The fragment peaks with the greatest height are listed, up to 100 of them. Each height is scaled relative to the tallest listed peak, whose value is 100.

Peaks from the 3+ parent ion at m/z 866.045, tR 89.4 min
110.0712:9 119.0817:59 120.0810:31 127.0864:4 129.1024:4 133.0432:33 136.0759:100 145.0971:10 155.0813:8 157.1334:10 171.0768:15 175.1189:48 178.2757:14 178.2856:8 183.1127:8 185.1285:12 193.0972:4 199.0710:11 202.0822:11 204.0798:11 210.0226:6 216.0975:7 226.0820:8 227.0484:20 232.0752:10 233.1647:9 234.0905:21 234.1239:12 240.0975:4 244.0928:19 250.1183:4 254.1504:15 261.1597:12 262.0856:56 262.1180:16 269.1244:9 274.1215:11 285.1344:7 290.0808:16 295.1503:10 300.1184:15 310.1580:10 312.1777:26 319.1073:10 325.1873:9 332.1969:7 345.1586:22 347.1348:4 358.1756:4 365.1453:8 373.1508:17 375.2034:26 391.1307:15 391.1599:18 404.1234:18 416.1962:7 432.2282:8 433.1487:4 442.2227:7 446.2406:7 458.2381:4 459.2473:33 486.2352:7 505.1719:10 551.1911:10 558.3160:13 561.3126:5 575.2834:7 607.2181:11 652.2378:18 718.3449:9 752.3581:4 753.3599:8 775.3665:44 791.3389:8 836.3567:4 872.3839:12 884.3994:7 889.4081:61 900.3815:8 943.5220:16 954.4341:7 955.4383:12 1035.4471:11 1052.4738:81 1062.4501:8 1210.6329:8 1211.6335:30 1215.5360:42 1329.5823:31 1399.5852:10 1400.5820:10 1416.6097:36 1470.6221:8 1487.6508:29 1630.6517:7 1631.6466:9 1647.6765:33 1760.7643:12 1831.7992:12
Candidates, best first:
  TC[Carbamidomethyl]ENFLALC[Carbamidomethyl]ASNYYNGC[Carbamidomethyl]VFHR (99%)
Modifications: carbamidomethylation on C2, carbamidomethylation on C9 and carbamidomethylation on C17; Elemental formula: C112H162N32O34S3; Monoisotopic mass: 2595.1093 Da; Bond coverage: 19 of 20
Assignments:
110.0712,imm(H)
120.0810,imm(F)
133.0432,imm(C(cam))
136.0759,imm(Y)
157.1334,int LA-CO
175.1189,y_1
185.1285,int LA
202.0822,int SN
204.0798,int C[Carbamidomethyl]A-CO
216.0975,int EN-CO
226.0820,int EN-H2O
232.0752,int C[Carbamidomethyl]A
233.1647,int FL-CO
234.0905,a_2
234.1239,int NF-CO
244.0928,int EN
261.1597,int FL
262.0856,b_2
262.1180,int NF
274.1215,int LC[Carbamidomethyl]
285.1344,int FH
290.0808,int C[Carbamidomethyl]E
295.1503,y_2-NH3
312.1777,y_2
319.1073,int C[Carbamidomethyl]AS
332.1969,int FLA
345.1586,int ALC[Carbamidomethyl]
347.1348,int SNY-H2O
365.1453,int SNY
373.1508,int ENF-H2O
375.2034,int NFL
391.1307,b_3
391.1599,int ENF
404.1234,int C[Carbamidomethyl]EN
416.1962,int ALC[Carbamidomethyl]A
433.1487,int C[Carbamidomethyl]ASN
442.2227,y_3-NH3
446.2406,int NFLA
459.2473,y_3
505.1719,b_4
551.1911,int C[Carbamidomethyl]ENF
558.3160,y_4
652.2378,b_5
718.3449,y_5
775.3665,y_6
836.3567,b_7
872.3839,y_7-NH3
889.4081,y_7
1035.4471,y_8-NH3
1052.4738,y_8
1215.5360,y_9
1329.5823,y_10
1399.5852,y_11-NH3
1400.5820,y_11-NH3 isotope
1416.6097,y_11
1470.6221,y_12-NH3
1487.6508,y_12
1630.6517,y_13-NH3
1631.6466,y_13-NH3 isotope
1647.6765,y_13
1760.7643,y_14
1831.7992,y_15
Apparently also in the isolation window: HGLEVSEMAVSELPGNPNAVWTVR, 3+, precursor 864.77. Ions: y_4 561.3126, b_7 752.3581, b_9 954.4341, y_11 1210.6329

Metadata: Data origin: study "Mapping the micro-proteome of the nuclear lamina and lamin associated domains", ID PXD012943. This one is from Mus musculus. Peptides were generated by digestion with trypsin. Spectra from LTQ Orbitrap, fragmentation method HCD.